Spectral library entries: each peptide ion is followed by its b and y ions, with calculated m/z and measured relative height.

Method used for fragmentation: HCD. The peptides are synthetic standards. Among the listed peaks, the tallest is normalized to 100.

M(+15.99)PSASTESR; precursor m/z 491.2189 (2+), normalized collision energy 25
• '175.12' '7' <y1>
• '245.10' '72' <b2>
• '262.15' '57' <y2>
• '290.14' '2' <y5^2>
• '332.13' '14' <b3>
• '369.17' '2' <y7^2>
• '391.19' '23' <y3>
• '403.16' '14' <b4>
• '417.70' '38' <y8^2>
• '490.20' '6' <b5>
• '492.24' '30' <y4>
• '579.27' '80' <y5>
• '650.31' '52' <y6>
• '720.29' '14' <b7>
• '737.34' '100' <y7>
• '834.40' '49' <y8>

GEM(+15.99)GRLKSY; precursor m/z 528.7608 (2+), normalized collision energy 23
• '182.08' '39' <y1>
• '187.07' '17' <b2>
• '269.11' '59' <y2>
• '394.71' '42' <b7^2>
• '397.21' '6' <y3>
• '435.73' '51' <y7^2>
• '438.22' '100' <b8^2>
• '500.25' '19' <y8^2>
• '547.23' '9' <b5>
• '660.31' '11' <b6>
• '723.41' '11' <y6>
• '788.41' '63' <b7>
• '870.45' '14' <y7>

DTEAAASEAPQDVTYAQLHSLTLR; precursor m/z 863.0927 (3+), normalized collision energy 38
• '175.12' '51' <y1>
• '217.08' '69' <b2>
• '288.20' '12' <y2>
• '346.12' '60' <b3>
• '389.25' '17' <y3>
• '417.16' '58' <b4>
• '488.20' '31' <b5>
• '502.33' '15' <y4>
• '559.24' '15' <b6>
• '589.37' '57' <y5>
• '726.43' '72' <y6>
• '839.51' '44' <y7>
• '871.47' '23' <y15^2>
• '967.57' '48' <y8>
• '1038.61' '69' <y9>
• '1201.67' '58' <y10>
• '1302.72' '100' <y11>
• '1401.78' '29' <y12>
• '1516.81' '35' <y13>
• '1644.87' '11' <y14>
• '1741.92' '21' <y15>

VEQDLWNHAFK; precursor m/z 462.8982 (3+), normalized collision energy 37
• '147.11' '100' <y1>
• '183.11' '25' <y3^2>
• '229.12' '73' <b2>
• '251.64' '5' <y4^2>
• '294.18' '89' <y2>
• '308.66' '5' <y5^2>
• '357.18' '27' <b3>
• '365.22' '73' <y3>
• '401.70' '21' <y6^2>
• '458.25' '11' <y7^2>
• '472.20' '6' <b4>
• '502.28' '85' <y4>
• '515.76' '7' <y8^2>
• '579.79' '1' <y9^2>
• '585.29' '2' <b5>
• '616.32' '96' <y5>
• '802.40' '80' <y6>
• '885.41' '4' <b7>
• '915.48' '21' <y7>
• '1030.51' '26' <y8>

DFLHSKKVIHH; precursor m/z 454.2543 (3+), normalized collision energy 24
• '156.08' '59' <y1>
• '253.15' '2' <y4^2>
• '263.10' '25' <b2>
• '293.14' '5' <y2>
• '317.20' '9' <y5^2>
• '376.19' '3' <b3>
• '381.24' '3' <y6^2>
• '406.22' '9' <y3>
• '424.76' '15' <y7^2>
• '428.74' '18' <b7^2>
• '478.27' '11' <b8^2>
• '493.29' '56' <y8^2>
• '505.29' '17' <y4>
• '513.25' '7' <b4>
• '534.81' '3' <b9^2>
• '549.83' '100' <y9^2>
• '600.28' '3' <b5>
• '603.34' '73' <b10^2>
• '623.36' '5' <y10^2>
• '633.38' '4' <y5>
• '728.37' '5' <b6>
• '761.48' '1' <y6>
• '848.51' '5' <y7>
• '1068.62' '2' <b9>

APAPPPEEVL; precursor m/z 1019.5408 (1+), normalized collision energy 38
• '132.10' '1' <y1>
• '169.10' '22' <b2>
• '231.17' '2' <y2>
• '240.13' '6' <b3>
• '337.19' '7' <b4>
• '360.21' '1' <y3>
• '434.24' '3' <b5>
• '586.31' '14' <y5>
• '660.34' '1' <b7>
• '683.36' '100' <y6>
• '780.41' '27' <y7>
• '789.38' '1' <b8>

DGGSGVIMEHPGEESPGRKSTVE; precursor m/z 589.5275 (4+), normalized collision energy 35
• '148.06' '73' <y1>
• '173.06' '53' <b2>
• '230.08' '30' <b3>
• '247.13' '6' <y2>
• '317.11' '9' <b4>
• '374.13' '4' <b5>
• '437.24' '10' <y8^2>
• '458.23' '8' <y13^3>
• '480.76' '14' <y9^2>
• '503.91' '11' <y14^3>
• '545.28' '5' <y10^2>
• '546.93' '5' <y15^3>
• '586.28' '5' <b7>
• '590.61' '13' <y16^3>
• '628.30' '34' <y17^3>
• '638.31' '13' <y12^2>
• '680.33' '12' <y19^3>
• '686.84' '100' <y13^2>
• '755.37' '39' <y14^2>
• '819.89' '25' <y15^2>
• '873.48' '22' <y8>
• '885.41' '40' <y16^2>
• '941.95' '39' <y17^2>
• '960.51' '9' <y9>
• '1089.55' '5' <y10>
• '1275.62' '5' <y12>
• '1372.67' '16' <y13>

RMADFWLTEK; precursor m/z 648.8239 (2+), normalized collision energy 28
• '147.11' '100' <y1>
• '276.16' '21' <y2>
• '377.20' '47' <y3>
• '474.21' '29' <b4>
• '807.36' '45' <b6>
• '823.43' '20' <y6>
• '920.44' '57' <b7>
• '1021.49' '39' <b8>
• '1150.54' '54' <b9>

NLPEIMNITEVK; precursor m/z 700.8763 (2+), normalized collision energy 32
• '147.11' '14' <y1>
• '228.13' '23' <b2>
• '246.18' '15' <y2>
• '325.19' '4' <b3>
• '375.22' '5' <y3>
• '454.23' '2' <b4>
• '476.27' '15' <y4>
• '587.31' '100' <y10^2>
• '589.36' '6' <y5>
• '698.35' '12' <b6>
• '703.40' '20' <y6>
• '834.44' '38' <y7>
• '947.52' '53' <y8>
• '1076.57' '25' <y9>
• '1173.62' '79' <y10>